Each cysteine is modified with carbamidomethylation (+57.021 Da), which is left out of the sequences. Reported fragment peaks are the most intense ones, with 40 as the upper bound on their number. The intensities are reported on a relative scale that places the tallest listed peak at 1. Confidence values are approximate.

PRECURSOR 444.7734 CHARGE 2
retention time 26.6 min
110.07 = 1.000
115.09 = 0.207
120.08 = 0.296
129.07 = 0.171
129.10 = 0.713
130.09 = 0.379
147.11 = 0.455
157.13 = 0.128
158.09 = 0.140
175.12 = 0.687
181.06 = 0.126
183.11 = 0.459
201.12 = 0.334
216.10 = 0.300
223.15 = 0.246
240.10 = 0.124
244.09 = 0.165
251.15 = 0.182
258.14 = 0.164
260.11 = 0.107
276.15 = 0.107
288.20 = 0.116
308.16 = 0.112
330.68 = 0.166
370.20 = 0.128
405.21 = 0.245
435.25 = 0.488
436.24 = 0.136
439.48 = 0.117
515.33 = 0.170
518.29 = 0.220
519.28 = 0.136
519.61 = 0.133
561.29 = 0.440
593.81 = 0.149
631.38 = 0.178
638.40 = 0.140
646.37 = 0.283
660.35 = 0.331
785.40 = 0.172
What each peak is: none
ID: not identified

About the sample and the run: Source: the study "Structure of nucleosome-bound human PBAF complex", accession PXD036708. Sampled organism(s): Homo sapiens. Sample details: strain: Expi293F; material: purified recombinant PBAF complex bound to acetylated nucleosome; treatment: DSS cross-linking with ADP-BeF3. The proteins underwent trypsin digestion. The peptide ions were fragmented by HCD; the mass spectrometer was Q Exactive.